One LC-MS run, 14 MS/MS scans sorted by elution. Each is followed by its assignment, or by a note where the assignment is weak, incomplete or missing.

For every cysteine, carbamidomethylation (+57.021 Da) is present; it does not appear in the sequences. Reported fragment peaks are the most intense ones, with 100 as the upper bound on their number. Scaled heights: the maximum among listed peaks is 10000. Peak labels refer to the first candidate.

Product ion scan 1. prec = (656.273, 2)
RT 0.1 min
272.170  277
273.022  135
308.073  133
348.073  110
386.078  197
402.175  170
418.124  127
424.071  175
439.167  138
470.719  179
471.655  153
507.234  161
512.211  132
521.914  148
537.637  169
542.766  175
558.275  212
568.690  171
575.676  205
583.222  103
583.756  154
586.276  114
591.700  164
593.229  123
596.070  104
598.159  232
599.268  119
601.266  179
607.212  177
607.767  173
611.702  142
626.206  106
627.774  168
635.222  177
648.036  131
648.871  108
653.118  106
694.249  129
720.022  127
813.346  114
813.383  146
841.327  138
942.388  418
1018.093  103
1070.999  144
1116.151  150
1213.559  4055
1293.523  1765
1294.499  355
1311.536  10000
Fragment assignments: 272.17 = y_2 | 439.17 = y_3 | 583.22 = y_5 | 601.27 = b_5 | 694.25 = y_6-17 | 813.38 = y_8-98 | 542.77 = y_10-98^2 | 942.39 = b_9-98 | 1311.54 = precursor
Likeliest peptide: ERDAEQSGS[+79.9663]PR, probability 85% / ERDAEQS[+79.9663]GSPR, probability 5%
Protein match: Nuclear factor 1 C-type (NFIC, P08651)

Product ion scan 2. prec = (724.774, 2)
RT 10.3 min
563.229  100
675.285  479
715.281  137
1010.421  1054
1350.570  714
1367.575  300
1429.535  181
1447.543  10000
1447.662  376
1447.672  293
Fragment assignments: 1010.42 = y_7 | 563.23 = y_8^2
Likeliest peptide: YCDPDSY[+79.9663]HRR, probability 50% / YCDPDS[+79.9663]YHRR, probability 10%

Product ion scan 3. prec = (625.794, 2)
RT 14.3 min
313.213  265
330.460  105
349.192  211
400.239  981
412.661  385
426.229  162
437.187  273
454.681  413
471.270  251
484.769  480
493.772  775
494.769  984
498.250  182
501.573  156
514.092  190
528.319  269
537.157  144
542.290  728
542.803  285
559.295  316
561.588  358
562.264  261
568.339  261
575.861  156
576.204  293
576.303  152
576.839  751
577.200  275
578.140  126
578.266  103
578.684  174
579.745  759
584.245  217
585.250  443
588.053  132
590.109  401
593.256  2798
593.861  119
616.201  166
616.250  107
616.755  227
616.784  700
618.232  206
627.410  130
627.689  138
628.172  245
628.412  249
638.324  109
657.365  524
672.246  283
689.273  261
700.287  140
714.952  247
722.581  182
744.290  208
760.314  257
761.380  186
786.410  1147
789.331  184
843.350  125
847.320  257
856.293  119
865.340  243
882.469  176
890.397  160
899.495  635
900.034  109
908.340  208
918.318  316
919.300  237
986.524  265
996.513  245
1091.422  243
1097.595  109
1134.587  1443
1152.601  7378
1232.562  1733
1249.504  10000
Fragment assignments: 528.32 = y_4 | 657.37 = y_5 | 786.41 = y_6 | 899.50 = y_7 | 986.52 = y_8 | 493.77 = y_8^2 | 542.29 = y_9^2 | 882.47 = y_7-17 | 484.77 = y_8-18^2 | 576.20 = b_5-18 | 616.78 = precursor-18^2
Likeliest peptide: S[+79.9663]PSIEEKPQR, probability 90%
Protein match: Sal-like protein 1 (SALL1, Q9NSC2)

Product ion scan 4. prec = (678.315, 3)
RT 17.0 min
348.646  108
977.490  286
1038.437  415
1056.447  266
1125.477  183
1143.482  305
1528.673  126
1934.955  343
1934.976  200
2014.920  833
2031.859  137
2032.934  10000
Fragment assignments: 977.49 = y_9 | 348.65 = b_5^2 | 1056.45 = b_9 | 1143.48 = b_10 | 1528.67 = b_14 | 1038.44 = b_9-18 | 1125.48 = b_10-18 | 2032.93 = precursor
Likeliest peptide: RRS[+79.9663]TDSSSVSGSLQQETK, probability 30% / RRST[+79.9663]DSSSVSGSLQQETK, probability 15% / RRSTDSS[+79.9663]SVSGSLQQETK, probability 5% / RRSTDS[+79.9663]SSVSGSLQQETK, probability 5%

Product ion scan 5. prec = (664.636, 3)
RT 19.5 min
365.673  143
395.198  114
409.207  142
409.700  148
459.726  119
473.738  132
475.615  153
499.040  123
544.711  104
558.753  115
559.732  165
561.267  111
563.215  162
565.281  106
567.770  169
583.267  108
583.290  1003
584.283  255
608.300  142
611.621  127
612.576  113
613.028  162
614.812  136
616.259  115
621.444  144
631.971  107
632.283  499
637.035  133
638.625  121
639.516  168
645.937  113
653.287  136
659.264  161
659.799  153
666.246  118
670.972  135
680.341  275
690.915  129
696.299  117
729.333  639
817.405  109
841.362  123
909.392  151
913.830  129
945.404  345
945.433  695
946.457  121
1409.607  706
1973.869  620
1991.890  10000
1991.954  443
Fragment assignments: 632.28 = y_4 | 729.33 = y_5 | 945.40 = y_7 | 1409.61 = y_11 | 583.29 = b_5 | 680.34 = b_6 | 817.41 = b_7 | 409.21 = b_7^2 | 946.46 = b_8 | 567.77 = b_10^2 | 909.39 = b_15^2 | 841.36 = y_6-17 | 696.30 = y_11-18^2 | 565.28 = b_5-18 | 558.75 = b_10-18^2 | 631.97 = precursor-98^3 | 1991.89 = precursor
Likeliest peptide: REPAEPHETSEPTY[+79.9663]LR, probability 95%
Protein match: Methylcytosine dioxygenase TET2 (TET2, Q6N021)

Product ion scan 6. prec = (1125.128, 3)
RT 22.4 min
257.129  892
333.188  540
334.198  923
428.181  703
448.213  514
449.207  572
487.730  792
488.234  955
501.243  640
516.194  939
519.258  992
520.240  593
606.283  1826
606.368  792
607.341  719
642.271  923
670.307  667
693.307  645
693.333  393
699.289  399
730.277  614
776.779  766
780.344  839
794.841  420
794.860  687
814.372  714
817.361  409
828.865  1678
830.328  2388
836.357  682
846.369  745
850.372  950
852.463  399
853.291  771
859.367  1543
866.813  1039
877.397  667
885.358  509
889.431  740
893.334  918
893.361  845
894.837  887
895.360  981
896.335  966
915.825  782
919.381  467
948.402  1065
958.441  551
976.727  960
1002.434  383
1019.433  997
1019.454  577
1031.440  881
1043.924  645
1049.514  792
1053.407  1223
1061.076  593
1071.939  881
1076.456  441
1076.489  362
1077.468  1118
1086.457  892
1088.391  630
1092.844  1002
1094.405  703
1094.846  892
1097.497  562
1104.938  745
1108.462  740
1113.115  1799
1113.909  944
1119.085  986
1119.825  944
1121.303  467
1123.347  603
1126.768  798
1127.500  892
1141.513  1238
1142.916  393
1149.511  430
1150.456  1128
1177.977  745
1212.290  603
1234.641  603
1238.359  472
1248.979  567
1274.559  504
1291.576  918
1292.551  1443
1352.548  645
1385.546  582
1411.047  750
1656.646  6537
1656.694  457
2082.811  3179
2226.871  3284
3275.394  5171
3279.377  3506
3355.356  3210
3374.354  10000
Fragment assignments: 333.19 = y_3 | 448.21 = y_4 | 519.26 = y_5 | 606.28 = y_6 | 693.31 = y_7 | 780.34 = y_8 | 877.40 = y_9 | 487.73 = y_10^2 | 1656.65 = y_16 | 893.33 = y_17^2 | 2082.81 = y_20 | 2226.87 = y_22 | 1177.98 = y_24^2 | 1352.55 = y_27^2 | 670.31 = b_7 | 948.40 = b_9 | 1019.43 = b_10 | 1076.46 = b_11 | 1291.58 = b_14 | 501.24 = y_5-18 | 1104.94 = y_22-18^2 | 1002.43 = b_10-17 | 516.19 = int. PTDSD | 488.23 = y_10^2 iso1
Likeliest peptide: QPGSTAQYDAGAGSPEAEPTDSDS[+79.9663]PPSSSADASR, probability 70% / QPGSTAQYDAGAGSPEAEPTDS[+79.9663]DSPPSSSADASR, probability 20%
Protein match: Cyclin-G-associated kinase (GAK, O14976)

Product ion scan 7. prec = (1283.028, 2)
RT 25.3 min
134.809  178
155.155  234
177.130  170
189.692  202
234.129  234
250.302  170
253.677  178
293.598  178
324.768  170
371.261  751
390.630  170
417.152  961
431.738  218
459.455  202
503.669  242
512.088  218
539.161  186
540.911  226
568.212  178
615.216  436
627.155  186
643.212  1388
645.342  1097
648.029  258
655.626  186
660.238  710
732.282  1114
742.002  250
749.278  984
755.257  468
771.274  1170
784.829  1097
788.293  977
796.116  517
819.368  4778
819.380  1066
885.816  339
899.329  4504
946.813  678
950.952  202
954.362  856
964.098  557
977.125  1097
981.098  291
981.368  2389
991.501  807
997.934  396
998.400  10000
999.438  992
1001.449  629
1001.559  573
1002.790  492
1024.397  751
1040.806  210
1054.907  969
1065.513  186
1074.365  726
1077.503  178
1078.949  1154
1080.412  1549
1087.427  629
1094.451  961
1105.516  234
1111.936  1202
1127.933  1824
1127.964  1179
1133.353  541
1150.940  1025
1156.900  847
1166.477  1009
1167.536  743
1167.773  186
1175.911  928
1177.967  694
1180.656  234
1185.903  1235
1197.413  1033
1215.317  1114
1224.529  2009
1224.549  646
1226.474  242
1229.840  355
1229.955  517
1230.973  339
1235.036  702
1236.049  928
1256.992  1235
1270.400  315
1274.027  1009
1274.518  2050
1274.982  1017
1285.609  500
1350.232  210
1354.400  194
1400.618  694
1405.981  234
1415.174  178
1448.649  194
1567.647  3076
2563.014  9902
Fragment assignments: 819.38 = y_7 | 1087.43 = y_9 | 1567.65 = y_15 | 643.21 = b_6 | 771.27 = b_7 | 899.33 = b_8 | 998.40 = b_9 | 1166.48 = b_11 | 981.37 = b_9-17 | 615.22 = a_6 | 1274.03 = precursor-18^2 | 1274.52 = precursor-17^2 | 417.15 = int. CGAQ
Likeliest peptide: [-17.0265]-QENCGAQQVPAGPGTST[+79.9663]PPSS[+79.9663]PVR, probability 45% / [-17.0265]-QENCGAQQVPAGPGTS[+79.9663]TPPSS[+79.9663]PVR, probability 25% / [-17.0265]-QENCGAQQVPAGPGTST[+79.9663]PPS[+79.9663]SPVR, probability 10% / [-17.0265]-QENCGAQQVPAGPGTS[+79.9663]TPPS[+79.9663]SPVR, probability 5%
Protein match: tRNA-dihydrouridine(47) synthase [NAD(P)(+)]-like (DUS3L, Q96G46)

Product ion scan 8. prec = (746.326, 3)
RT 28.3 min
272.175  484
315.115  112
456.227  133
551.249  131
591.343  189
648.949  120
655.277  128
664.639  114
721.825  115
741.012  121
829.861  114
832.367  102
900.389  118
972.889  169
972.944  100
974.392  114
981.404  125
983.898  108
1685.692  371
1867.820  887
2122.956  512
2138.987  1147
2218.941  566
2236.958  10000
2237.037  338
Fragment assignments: 272.18 = y_2 | 1685.69 = b_13 | 591.34 = y_5-98 | 832.37 = y_13-98^2 | 456.23 = b_8-18^2 | 1867.82 = b_15-98 | 974.39 = b_15-18^2 | 2236.96 = precursor
Likeliest peptide: YLQAHTQSVY[+79.9663]NYHLS[+79.9663]PR, probability 35% / YLQAHTQSVYNY[+79.9663]HLS[+79.9663]PR, probability 20% / YLQAHTQS[+79.9663]VYNYHLS[+79.9663]PR, probability 20% / YLQAHT[+79.9663]QSVYNYHLS[+79.9663]PR, probability 10%
Protein match: ETS domain-containing transcription factor ERF (ERF, P50548)

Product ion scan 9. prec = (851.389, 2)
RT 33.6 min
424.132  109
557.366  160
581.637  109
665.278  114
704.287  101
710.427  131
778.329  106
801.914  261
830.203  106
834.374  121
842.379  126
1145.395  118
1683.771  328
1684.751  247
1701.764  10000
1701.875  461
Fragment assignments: 557.37 = y_5 | 1145.40 = b_8 | 778.33 = b_12^2 | 842.38 = precursor-18^2 | 1701.76 = precursor
Likeliest peptide: RSTY[+79.9663]NY[+79.9663]SLPITVK, probability 20% / RSTYNY[+79.9663]S[+79.9663]LPITVK, probability 10% / RS[+79.9663]TYNY[+79.9663]SLPITVK, probability 5% / RSTY[+79.9663]NYS[+79.9663]LPITVK, probability 5%

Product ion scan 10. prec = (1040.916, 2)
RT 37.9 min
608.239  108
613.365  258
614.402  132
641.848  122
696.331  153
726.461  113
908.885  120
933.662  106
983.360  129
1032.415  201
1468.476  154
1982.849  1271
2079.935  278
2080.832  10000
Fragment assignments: 613.37 = y_5 | 726.46 = y_6 | 1468.48 = b_12 | 1032.42 = precursor-17^2 | 2080.83 = precursor
Likeliest peptide: S[+79.9663]QSSHSY[+79.9663]DDSTLPLIDR, probability 10% / SQSSHSY[+79.9663]DDS[+79.9663]TLPLIDR, probability 5% / SQSSHS[+79.9663]Y[+79.9663]DDSTLPLIDR, probability 5% / SQSS[+79.9663]HSY[+79.9663]DDSTLPLIDR, probability 5%

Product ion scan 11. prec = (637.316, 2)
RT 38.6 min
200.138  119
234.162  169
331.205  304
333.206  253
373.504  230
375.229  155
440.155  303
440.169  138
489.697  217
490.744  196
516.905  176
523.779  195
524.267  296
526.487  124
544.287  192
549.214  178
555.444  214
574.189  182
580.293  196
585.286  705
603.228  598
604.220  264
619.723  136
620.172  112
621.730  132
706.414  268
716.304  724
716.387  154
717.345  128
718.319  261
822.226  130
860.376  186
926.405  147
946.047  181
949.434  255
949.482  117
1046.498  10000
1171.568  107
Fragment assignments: 706.41 = y_6 | 949.43 = y_7 | 1046.50 = y_8 | 580.29 = y_9^2 | 926.41 = b_7-17 | 200.14 = a_2 | 440.16 = int. PY[+79.9663]V | 716.30 = int. PY[+79.9663]VYI
Likeliest peptide: NLPY[+79.9663]VYIPSK, probability 85%
Protein match: H/ACA ribonucleoprotein complex subunit 2 (NHP2, Q9NX24)

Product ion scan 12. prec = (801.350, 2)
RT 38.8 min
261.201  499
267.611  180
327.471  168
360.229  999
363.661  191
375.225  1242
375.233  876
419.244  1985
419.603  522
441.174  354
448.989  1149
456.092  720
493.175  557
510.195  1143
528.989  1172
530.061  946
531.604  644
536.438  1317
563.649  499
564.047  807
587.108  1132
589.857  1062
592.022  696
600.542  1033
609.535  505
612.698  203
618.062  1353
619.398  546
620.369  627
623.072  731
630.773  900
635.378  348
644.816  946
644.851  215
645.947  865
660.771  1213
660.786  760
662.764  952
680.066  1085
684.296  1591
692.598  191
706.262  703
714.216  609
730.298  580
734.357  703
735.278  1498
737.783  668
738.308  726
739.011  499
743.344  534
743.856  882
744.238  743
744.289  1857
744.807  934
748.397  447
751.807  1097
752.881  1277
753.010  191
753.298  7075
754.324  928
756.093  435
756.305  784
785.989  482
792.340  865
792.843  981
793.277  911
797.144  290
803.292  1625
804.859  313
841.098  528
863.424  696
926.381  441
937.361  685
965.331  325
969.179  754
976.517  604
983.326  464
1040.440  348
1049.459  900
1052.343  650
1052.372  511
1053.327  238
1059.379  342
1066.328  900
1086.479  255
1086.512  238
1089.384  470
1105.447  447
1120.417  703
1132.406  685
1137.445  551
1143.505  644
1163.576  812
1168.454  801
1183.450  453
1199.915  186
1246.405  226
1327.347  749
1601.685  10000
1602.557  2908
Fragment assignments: 419.24 = y_3 | 748.40 = y_6 | 863.42 = y_7 | 976.52 = y_8 | 1143.51 = y_9 | 983.33 = b_8 | 1183.45 = b_10 | 684.30 = y_11-18^2 | 441.17 = b_4-18 | 965.33 = b_8-18 | 792.34 = precursor-18^2 | 1601.69 = precursor | 792.84 = precursor-18^2 iso1
Likeliest peptide: ESQNS[+79.9663]LDESLPFR, probability 90%
Protein match: Putative RNA polymerase II subunit B1 CTD phosphatase RPAP2 (RPAP2, Q8IXW5)

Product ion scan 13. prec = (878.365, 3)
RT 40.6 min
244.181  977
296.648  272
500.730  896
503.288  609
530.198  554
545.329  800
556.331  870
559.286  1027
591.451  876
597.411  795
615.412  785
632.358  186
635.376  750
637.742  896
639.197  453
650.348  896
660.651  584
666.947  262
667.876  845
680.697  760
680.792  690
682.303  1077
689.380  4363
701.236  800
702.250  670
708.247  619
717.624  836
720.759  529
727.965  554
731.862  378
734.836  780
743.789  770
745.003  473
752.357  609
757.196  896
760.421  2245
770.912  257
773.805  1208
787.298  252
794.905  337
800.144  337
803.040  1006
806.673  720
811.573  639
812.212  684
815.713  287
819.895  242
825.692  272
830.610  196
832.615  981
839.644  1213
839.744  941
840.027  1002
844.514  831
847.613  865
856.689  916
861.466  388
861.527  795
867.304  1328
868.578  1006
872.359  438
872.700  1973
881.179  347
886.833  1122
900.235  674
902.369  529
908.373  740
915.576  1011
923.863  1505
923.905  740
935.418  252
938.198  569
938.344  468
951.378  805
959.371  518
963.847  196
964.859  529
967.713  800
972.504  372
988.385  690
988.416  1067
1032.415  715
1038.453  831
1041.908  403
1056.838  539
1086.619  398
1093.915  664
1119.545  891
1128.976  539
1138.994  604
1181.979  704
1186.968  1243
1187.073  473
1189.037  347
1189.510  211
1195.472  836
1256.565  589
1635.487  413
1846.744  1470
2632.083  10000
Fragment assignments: 545.33 = y_5 | 632.36 = y_6 | 689.38 = y_7 | 760.42 = y_8 | 861.47 = y_9 | 1119.55 = y_11 | 530.20 = b_4 | 1032.42 = b_8 | 701.24 = b_11^2 | 886.83 = b_14^2 | 1195.47 = b_21^2 | 972.50 = y_10-18 | 752.36 = y_15-98^2 | 1846.74 = b_16-98 | 923.86 = b_16-98^2 | 963.85 = b_16-18^2 | 1186.97 = b_21-17^2 | 872.36 = precursor-18^3 | 872.70 = precursor-17^3
Likeliest peptide: S[+79.9663]FSKEELMSS[+79.9663]DLEETAGSTSIPK, probability 40% / S[+79.9663]FSKEELMS[+79.9663]SDLEETAGSTSIPK, probability 35% / SFS[+79.9663]KEELMSS[+79.9663]DLEETAGSTSIPK, probability 5% / SFS[+79.9663]KEELMS[+79.9663]SDLEETAGSTSIPK, probability 5%
Protein match: Nucleolar protein 56 (NOP56, O00567)

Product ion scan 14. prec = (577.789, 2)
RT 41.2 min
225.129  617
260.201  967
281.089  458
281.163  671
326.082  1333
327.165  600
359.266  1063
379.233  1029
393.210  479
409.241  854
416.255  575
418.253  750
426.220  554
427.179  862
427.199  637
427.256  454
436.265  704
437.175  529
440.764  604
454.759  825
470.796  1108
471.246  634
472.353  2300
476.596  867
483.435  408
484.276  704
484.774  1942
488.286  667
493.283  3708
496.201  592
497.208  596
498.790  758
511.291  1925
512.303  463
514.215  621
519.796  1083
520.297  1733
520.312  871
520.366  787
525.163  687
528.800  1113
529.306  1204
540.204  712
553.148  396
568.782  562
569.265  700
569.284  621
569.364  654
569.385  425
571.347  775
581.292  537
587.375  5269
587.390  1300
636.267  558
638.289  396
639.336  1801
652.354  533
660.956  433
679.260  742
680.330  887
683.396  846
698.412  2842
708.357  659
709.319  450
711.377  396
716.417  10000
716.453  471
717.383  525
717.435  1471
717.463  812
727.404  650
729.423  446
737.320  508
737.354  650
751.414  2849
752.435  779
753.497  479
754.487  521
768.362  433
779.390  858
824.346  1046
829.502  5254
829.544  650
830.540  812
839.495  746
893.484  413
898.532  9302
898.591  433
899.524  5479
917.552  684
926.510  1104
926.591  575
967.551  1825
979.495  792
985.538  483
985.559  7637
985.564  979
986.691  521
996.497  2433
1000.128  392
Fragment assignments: 260.20 = y_2 | 359.27 = y_3 | 472.35 = y_4 | 587.38 = y_5 | 716.42 = y_6 | 829.50 = y_7 | 996.50 = y_8 | 569.36 = y_5-18 | 698.41 = y_6-18 | 898.53 = y_8-98 | 985.56 = y_9-98 | 493.28 = y_9-98^2 | 528.80 = precursor-98^2 | 568.78 = precursor-18^2 | 281.09 = int. S[+79.9663]L | 471.25 = int. LEDL | 529.31 = precursor-98^2 iso1 | 569.28 = precursor-18^2 iso1
Likeliest peptide: ASS[+79.9663]LEDLVLK, probability 95%
Protein match: Superkiller complex protein 2 (SKIC2, Q15477)

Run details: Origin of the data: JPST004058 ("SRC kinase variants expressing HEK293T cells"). The origin of the sample is Homo sapiens. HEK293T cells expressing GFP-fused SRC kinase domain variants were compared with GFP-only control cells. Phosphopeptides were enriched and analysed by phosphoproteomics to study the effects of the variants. Recorded for this sample: strain: HEK293T; material: cell lysate; extract: TiO2 phosphopeptide enrichment. The proteins underwent trypsin digestion.